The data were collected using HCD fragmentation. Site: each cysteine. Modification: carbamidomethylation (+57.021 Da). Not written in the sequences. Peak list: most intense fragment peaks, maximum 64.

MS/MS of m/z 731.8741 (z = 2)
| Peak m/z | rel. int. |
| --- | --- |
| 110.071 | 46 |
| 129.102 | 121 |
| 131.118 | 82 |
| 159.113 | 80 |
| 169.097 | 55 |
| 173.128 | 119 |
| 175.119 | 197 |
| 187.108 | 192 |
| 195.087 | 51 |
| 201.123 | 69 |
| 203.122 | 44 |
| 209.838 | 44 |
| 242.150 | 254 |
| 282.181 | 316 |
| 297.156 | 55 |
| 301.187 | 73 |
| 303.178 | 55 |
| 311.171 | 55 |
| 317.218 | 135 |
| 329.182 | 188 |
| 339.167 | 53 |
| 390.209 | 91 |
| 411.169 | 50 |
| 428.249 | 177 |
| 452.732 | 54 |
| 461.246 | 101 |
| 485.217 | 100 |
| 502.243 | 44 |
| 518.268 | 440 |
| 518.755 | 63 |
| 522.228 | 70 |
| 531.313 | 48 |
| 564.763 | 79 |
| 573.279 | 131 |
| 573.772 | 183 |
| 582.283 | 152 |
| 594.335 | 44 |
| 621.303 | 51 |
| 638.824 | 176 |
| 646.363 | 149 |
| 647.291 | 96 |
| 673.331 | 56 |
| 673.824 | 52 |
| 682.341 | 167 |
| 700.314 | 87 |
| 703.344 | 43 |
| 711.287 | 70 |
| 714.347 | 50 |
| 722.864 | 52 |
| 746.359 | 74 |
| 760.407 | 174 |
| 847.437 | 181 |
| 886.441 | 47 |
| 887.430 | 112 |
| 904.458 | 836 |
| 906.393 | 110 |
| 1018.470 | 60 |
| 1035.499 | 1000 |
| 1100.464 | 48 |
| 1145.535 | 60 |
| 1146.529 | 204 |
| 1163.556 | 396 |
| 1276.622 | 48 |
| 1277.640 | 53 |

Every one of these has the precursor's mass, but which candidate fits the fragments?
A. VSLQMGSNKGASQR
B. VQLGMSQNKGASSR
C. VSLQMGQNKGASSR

A, which is VSLQMGSNKGASQR. Match counts for b and y ions: 18 for A, 3 for B and 12 for C.

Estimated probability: 0.99
Interpreted peaks:
- 159.113: a2
- 169.097: b2-18
- 173.128: int SL-28
- 175.119: y1
- 187.108: b2
- 201.123: int SL
- 242.150: int LQ
- 282.181: b3-18
- 303.178: y2
- 311.171: int SLQ-18
- 329.182: int SLQ
- 390.209: y3
- 428.249: b4
- 452.732: y9(2+)
- 461.246: y4
- 518.268: y5
- 573.279: y11-18(2+)
- 573.772: y11-17(2+)
- 582.283: y11(2+)
- 638.824: y12(2+)
- 646.363: y6
- 673.331: y13-18(2+)
- 673.824: y13-17(2+)
- 682.341: y13(2+)
- 703.344: b7
- 722.864: parent-18(2+)
- 760.407: y7
- 847.437: y8
- 886.441: y9-18
- 887.430: y9-17
- 904.458: y9
- 1018.470: y10-17
- 1035.499: y10
- 1146.529: y11-17
- 1163.556: y11